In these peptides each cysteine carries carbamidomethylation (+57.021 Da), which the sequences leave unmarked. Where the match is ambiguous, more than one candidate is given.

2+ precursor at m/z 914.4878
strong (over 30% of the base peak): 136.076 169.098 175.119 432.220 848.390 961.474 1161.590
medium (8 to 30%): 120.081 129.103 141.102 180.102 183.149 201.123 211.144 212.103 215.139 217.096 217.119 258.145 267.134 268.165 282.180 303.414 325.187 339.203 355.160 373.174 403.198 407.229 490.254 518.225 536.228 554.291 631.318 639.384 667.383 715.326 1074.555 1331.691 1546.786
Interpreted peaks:
y1 +R	175.119
y4 +GAE	432.220
y8	848.390
y9 +L	961.474
y10 +I	1074.555
y11 +S	1161.590
y13 +GI	1331.691
y16 +GSA	1546.786
b2 +AP	169.098
b3 +I	282.180
b4 +G	339.203
b7 +SAG	554.291
b8 +I	667.383
a2	141.102
a8	639.384
int. PI-CO	183.149
int. IS	201.123
int. PI	211.144
int. IGS	258.145
int. PIG	268.165
immonium F	120.081
Sequences that fit: {"APIGSAGISILPFGN(deam)GAER": 0.98}
Calculated mass: 1826.9527 Da | Share of listed intensity explained: 61% | Cleavages seen: 11 of 18 | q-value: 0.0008 | Precursor neutral mass: 1826.961 Da

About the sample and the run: Digestion was done with trypsin. Fragment ions were generated by HCD.